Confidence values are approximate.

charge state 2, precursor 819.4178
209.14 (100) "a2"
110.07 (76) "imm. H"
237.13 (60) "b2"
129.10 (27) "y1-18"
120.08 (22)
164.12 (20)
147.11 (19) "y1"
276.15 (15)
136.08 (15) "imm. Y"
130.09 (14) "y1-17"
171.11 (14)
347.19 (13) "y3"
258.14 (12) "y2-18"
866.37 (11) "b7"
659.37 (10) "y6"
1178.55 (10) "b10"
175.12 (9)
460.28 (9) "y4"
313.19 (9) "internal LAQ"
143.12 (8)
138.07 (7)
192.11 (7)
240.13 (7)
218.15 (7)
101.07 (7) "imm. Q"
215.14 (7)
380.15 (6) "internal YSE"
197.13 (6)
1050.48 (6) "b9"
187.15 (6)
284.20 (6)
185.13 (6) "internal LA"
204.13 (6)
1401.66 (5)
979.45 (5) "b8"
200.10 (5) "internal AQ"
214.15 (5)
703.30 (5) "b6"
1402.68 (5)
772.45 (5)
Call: HVSYSEYLAQLAEK - 90%
Modifications: none
Molecular formula: C74H112N18O24
Error: +6.9 ppm
Backbone bonds with an ion: 8 of 13
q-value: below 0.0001
From protein: Hyaluronan/mRNA-binding protein domain-containing protein (NCU00225, Q7RZY6)
Location: 176-189
Order not fixed by the main ion series: H1-V2, S3-E6, A12-E13

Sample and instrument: The material is from Neurospora crassa. Experimental condition: strain: FGSC 2489; genotype: wild type; medium: Vogel's salts, pre-grown on 2% sucrose; treatment: D-galacturonic acid + L-rhamnose; dose: 1 mM each; time: 2 minute. The peptides result from digestion with trypsin. Instrument for these spectra: Q Exactive.